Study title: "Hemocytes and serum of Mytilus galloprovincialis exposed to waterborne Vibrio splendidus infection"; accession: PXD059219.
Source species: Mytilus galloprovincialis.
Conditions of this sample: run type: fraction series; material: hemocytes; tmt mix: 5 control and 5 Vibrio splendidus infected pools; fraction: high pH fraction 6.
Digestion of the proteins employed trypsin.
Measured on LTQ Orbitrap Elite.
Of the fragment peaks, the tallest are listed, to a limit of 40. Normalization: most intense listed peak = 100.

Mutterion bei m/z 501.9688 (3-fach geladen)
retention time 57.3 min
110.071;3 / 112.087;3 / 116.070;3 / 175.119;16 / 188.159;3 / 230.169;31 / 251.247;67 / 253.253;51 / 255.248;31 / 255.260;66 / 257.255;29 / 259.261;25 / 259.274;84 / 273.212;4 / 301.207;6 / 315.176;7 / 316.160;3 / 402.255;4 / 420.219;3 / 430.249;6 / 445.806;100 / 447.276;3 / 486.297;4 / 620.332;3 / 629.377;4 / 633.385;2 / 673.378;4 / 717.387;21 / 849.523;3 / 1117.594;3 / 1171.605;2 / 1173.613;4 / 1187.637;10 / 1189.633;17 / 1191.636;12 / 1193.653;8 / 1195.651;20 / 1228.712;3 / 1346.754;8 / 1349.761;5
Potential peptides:
- (tmt)-AEK(tmt)PSLSGTR (prob. 90%)
Theoretical neutral mass: 1502.8822 Da; Protein match: W2 domain-containing protein (MGAL_10B054127, A0A8B6D9H8); Taxon: Mytilus galloprovincialis
Peaks accounted for: intact tag (230.169), y7 (717.387), y1 (175.119), y3-H2O (315.176), b2 (430.249), b1 (301.207), a2 (402.255), a1 (273.212), b5++ (486.297), y4 (420.219), y3-NH3 (316.160), y6 (620.332), imm. R-NH3 (112.087)